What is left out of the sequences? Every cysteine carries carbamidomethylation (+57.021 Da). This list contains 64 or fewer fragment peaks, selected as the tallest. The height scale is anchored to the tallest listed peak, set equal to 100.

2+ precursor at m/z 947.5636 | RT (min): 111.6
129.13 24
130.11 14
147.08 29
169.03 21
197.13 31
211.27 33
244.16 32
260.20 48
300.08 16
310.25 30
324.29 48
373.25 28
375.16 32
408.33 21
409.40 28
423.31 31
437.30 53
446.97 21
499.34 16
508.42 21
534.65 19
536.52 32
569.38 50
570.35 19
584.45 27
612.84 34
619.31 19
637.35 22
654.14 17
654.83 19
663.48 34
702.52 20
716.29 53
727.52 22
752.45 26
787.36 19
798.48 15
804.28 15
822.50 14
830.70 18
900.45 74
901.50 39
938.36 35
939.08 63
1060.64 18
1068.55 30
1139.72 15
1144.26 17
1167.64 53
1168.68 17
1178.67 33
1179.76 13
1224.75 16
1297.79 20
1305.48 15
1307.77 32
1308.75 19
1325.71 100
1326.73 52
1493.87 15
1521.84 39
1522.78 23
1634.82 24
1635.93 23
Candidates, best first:
- RW[Dioxidation]LLDALPAVGTPVIIK [85%]
- another sequence or form [15%]
Elemental formula: C89H148N22O23; Calculated mass: 1893.1088 Da; Share of listed intensity explained: 58%; Bonds covered: 12 of 16; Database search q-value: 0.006; Precursor neutral mass: 1893.113 Da
Assignments: 1325.71: b12, 900.45: b7, 1167.64: b10, 716.29: b5, 1326.73: b12 13C, 569.38: y5, 260.20: y2, 1521.84: b14, 901.50: b7 13C, 938.36: precursor-H2O++, 663.48: b12++, 612.84: b11++, 1178.67: y12, 375.16: b2, 1307.77: b12-H2O, 1068.55: b9, 147.08: y1, 373.25: y3, 584.45: b10++ or b4-NH3, 129.13: a1 or y1-H2O, 1634.82: b15, 1522.78: b14 13C, 1635.93: b15 13C, 727.52: y7, 570.35: y5 13C, 787.36: b6, 1308.75: b12-H2O 13C, 1168.68: b10 13C, 1224.75: b11, 499.34: b8++, 1493.87: a14, 1179.76: y12 13C

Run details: Sample from Danio rerio. Recorded for this sample: material: extracellular vesicles. Protein digestion was performed with trypsin. Mass spectrometer: LTQ Orbitrap. Fragmentation method: HCD. The fragment scans are low resolution (about ±0.5 m/z).